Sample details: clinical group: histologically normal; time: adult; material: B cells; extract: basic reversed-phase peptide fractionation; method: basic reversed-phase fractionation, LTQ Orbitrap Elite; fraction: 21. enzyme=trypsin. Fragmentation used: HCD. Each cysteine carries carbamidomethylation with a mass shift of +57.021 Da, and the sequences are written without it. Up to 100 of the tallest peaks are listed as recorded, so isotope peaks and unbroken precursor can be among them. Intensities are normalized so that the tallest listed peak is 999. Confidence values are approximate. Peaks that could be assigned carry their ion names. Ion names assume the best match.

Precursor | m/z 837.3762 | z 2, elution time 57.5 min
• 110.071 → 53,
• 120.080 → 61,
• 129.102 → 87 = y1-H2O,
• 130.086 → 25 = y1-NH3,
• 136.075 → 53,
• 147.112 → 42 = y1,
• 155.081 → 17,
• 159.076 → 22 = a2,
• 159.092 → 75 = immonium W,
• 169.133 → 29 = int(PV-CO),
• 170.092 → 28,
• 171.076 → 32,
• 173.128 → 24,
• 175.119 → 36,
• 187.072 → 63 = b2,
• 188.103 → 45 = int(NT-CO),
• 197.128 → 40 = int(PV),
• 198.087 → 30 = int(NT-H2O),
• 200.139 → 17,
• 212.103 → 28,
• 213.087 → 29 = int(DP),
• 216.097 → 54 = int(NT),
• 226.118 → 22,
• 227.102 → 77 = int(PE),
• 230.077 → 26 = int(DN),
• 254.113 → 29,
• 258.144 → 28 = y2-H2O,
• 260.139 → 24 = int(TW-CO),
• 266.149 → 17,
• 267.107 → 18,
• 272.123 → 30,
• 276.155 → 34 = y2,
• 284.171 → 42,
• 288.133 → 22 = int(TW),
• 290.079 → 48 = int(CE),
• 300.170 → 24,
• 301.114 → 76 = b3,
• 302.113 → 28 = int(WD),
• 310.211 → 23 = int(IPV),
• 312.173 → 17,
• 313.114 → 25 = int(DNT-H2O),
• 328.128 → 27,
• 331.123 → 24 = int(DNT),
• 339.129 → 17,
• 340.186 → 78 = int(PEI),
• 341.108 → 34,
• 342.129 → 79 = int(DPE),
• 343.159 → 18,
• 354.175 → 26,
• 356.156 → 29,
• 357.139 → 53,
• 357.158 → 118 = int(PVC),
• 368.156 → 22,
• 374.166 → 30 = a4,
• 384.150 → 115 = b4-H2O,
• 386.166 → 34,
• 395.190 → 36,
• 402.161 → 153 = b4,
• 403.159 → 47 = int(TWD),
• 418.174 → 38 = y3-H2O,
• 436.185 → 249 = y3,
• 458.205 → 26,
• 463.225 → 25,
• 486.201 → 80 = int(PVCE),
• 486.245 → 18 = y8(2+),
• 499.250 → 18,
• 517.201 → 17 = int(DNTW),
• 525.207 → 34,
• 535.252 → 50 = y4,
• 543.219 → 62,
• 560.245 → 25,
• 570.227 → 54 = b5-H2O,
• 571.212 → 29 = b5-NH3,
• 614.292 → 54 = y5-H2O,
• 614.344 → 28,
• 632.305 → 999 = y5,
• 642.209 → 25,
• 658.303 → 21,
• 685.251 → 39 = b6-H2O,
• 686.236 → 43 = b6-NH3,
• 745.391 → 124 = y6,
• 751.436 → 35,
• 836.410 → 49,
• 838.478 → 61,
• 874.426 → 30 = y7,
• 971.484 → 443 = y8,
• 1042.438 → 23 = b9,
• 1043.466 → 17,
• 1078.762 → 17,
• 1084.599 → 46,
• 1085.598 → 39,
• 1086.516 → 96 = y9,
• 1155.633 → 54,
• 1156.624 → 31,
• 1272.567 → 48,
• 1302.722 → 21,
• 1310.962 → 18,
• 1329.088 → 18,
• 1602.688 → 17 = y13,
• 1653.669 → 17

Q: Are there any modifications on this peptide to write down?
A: No, there is none to report.

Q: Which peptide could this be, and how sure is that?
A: ADNTWDPEIPVCEK
Est. probability: 0.99

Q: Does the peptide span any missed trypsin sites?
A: No.

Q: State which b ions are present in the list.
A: b2, b3, b4 and b9.

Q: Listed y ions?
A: y1, y2, y3, y4, y5, y6, y7, y8, y9 and y13.

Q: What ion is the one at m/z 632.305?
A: At m/z 632.305: y5, corresponding to the last 5 residues (PVCEK), charge 1+.